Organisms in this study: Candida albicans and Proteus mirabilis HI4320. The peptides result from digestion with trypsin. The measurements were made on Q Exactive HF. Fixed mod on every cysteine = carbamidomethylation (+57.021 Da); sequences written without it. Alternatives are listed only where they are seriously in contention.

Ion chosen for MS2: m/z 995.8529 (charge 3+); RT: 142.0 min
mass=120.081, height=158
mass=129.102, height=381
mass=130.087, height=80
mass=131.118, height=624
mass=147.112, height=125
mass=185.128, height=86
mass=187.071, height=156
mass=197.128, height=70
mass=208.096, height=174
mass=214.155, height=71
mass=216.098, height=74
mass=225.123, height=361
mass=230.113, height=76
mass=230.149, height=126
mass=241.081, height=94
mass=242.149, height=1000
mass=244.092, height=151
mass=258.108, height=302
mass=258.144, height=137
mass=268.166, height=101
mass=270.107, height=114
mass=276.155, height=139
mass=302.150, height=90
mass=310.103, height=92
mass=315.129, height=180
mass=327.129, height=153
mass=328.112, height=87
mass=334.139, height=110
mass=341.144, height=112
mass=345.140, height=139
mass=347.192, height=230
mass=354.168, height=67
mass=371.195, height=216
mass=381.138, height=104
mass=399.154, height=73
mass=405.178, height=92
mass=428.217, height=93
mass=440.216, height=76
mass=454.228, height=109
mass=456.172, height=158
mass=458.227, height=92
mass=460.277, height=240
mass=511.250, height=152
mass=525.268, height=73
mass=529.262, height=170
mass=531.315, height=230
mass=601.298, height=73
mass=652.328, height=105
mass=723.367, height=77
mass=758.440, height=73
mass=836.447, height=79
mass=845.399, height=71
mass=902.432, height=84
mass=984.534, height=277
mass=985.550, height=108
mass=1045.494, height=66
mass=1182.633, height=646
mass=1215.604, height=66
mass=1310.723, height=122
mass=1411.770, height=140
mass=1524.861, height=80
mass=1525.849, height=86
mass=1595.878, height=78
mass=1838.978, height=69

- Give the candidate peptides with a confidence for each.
  LQESAGEFATINEALTKPTPENIALAEK [0.99]

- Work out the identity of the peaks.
  120.081 → imm(F)
129.102 → y1-H2O
130.087 → y1-NH3
147.112 → y1
185.128 → internal-AL
187.071 → internal-GE
214.155 → a2
216.098 → internal-SAG
225.123 → b2-NH3
230.113 → internal-QE-CO
230.149 → internal-TK
242.149 → b2
244.092 → internal-NE
258.108 → internal-QE
258.144 → y2-H2O
276.155 → y2
315.129 → internal-NEA
327.129 → internal-QES-H2O
334.139 → internal-GEF
341.144 → internal-PEN
345.140 → internal-QES
347.192 → y3
354.168 → b3-NH3
371.195 → b3
405.178 → internal-AGEF
440.216 → b4-H2O
454.228 → internal-PENI
458.227 → b4
460.277 → y4
511.250 → b5-H2O
525.268 → internal-PENIA
529.262 → b5
531.315 → y5
652.328 → internal-PTPENI
758.440 → y7
984.534 → y9
1182.633 → y11
1310.723 → y12
1411.770 → y13
1524.861 → y14
1838.978 → y17

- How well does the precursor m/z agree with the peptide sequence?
  Error in ppm: +0.9 (calculated m/z 995.8520).

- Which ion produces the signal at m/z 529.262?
  For m/z 529.262, the assignment is b5: the first 5 residues (LQESA), charge 1+.

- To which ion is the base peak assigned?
  What appears at m/z 242.149 is b2, namely the first 2 residues (LQ), charge 1+.

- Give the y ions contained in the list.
  y1, y2, y3, y4, y5, y7, y9, y11, y12, y13, y14 and y17.